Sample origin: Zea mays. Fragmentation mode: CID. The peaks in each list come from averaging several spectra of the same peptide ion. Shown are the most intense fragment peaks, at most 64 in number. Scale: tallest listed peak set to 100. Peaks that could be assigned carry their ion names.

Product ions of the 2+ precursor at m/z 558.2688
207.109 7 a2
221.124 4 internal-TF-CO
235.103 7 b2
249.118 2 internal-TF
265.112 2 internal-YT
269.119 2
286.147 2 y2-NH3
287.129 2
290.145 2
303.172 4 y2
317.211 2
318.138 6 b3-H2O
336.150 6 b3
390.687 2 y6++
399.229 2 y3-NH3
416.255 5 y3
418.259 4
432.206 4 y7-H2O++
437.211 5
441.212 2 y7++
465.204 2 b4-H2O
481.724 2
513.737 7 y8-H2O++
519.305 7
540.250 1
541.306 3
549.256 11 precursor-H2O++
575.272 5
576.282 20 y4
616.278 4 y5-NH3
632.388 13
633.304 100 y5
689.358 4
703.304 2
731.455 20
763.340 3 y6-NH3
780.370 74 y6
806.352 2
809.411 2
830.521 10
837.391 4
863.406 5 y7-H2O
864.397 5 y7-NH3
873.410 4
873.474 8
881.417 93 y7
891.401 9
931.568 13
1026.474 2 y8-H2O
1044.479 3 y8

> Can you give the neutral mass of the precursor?
Mass (neutral) 1114.523 Da, computed as (m/z − 1.00728) × 2.

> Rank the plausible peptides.
AYTFGC[+57.0215]LQR (0.99)